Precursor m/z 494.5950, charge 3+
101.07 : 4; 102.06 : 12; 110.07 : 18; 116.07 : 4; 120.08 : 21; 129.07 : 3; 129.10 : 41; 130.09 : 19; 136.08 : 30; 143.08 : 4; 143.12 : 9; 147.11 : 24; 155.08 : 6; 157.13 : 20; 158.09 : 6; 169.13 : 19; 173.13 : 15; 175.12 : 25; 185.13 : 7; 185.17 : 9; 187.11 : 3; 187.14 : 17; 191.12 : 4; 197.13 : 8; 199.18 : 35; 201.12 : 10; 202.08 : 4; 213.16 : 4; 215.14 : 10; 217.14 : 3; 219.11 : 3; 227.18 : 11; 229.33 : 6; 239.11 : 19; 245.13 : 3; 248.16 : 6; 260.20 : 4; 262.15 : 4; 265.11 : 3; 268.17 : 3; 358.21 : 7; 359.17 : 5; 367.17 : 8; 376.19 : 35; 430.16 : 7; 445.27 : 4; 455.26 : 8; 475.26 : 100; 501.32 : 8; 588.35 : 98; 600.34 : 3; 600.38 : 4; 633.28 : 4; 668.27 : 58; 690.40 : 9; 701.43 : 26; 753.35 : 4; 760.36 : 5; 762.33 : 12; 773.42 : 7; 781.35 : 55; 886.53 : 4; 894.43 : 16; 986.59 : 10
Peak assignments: 101.07 -> Imm-Q; 102.06 -> Imm-E; 110.07 -> Imm-H; 158.09 -> y1-NH3; 175.12 -> y1; 185.17 -> int LV-CO; 199.18 -> int IL-CO; 202.08 -> int NS; 213.16 -> int LV; 227.18 -> int IL; 239.11 -> b2; 245.13 -> y2-NH3; 262.15 -> y2; 359.17 -> y3-NH3; 367.17 -> b3; 376.19 -> y3; 430.16 -> int QEGD; 475.26 -> y4; 588.35 -> y5; 668.27 -> b6; 701.43 -> y6; 753.35 -> a7; 781.35 -> b7; 894.43 -> b8
Peptide: THQEGDILLVNSR
Probability: 99%
Modifications: none; Error: -0.2 ppm; Explained intensity: 60%; Bonds covered: 9 of 12; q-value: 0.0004; Species: Mus musculus; Residues whose order the peaks leave open: T1-H2, E4-D6

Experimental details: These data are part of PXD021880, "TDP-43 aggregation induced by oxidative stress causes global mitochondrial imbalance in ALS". Source organism: Mus musculus. Tryptic digests of cells analysed on EASY-nLC 1000 coupled to Q Exactive HF, positive nanoESI, data-dependent top-20 HCD, MS1 120000 resolution, m/z 300-1800; searched with MaxQuant/Andromeda. The digest was prepared with trypsin. Acquisition was done on Q Exactive HF. Processing: isotope clusters collapsed and converted to charge 1; other peaks left as measured.